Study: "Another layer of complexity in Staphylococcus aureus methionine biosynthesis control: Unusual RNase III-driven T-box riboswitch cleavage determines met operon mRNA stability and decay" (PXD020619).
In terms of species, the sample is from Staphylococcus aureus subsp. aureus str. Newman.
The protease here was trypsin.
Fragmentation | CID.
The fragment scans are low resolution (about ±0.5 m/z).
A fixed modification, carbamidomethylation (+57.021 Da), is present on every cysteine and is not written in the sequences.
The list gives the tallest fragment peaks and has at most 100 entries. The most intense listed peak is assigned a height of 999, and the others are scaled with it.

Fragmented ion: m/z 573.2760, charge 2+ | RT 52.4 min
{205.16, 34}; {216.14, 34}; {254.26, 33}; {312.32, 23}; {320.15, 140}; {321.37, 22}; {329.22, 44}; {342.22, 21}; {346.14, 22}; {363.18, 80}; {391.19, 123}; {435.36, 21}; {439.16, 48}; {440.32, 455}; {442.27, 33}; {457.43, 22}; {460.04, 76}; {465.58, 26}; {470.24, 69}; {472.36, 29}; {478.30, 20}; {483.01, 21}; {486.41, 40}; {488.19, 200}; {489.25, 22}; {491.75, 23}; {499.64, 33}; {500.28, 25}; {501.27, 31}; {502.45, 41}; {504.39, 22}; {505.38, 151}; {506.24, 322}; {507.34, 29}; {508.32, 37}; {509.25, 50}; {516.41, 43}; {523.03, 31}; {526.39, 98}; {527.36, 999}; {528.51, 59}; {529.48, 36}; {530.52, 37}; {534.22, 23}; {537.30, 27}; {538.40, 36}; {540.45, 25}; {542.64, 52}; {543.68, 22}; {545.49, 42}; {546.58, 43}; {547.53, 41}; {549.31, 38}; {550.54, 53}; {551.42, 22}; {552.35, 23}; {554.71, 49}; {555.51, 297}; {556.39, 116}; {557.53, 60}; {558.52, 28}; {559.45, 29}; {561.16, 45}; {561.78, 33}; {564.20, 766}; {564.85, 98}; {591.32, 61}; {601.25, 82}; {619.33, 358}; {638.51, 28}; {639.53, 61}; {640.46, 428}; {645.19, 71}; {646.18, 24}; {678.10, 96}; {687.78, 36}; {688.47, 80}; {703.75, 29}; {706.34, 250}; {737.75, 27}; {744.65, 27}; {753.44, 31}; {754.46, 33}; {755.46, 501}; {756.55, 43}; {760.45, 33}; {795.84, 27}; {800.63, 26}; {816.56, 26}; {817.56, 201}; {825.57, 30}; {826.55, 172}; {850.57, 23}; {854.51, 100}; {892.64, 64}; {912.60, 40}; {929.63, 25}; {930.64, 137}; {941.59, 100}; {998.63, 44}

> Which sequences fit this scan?
FGDADISPGTR(+10)
Confidence in the match: very high, 99%

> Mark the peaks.
440.32: y(4), 527.36: y(5), 640.46: y(6), 755.46: y(7), 826.55: y(8), 941.59: y(9), 998.63: y(10), 205.16: b(2), 320.15: b(3), 391.19: b(4), 506.24: b(5), 619.33: b(6), 706.34: b(7), 488.19: b(5)-H2O, 601.25: b(6)-H2O, 688.47: b(7)-H2O, 363.18: a(4), 564.20: p-H2O++, 489.25: b(5)-H2O 13C, 507.34: b(5) 13C, 528.51: y(5) 13C, 756.55: y(7) 13C

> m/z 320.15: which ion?
Ion: b(3). m/z: 320.15. Corresponds to the first 3 residues (FGD), charge 1+.

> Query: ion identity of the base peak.
m/z 527.36 is y(5): the last 5 residues (SPGTR), charge 1+.

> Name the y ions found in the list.
y4, y5, y6, y7, y8, y9 and y10.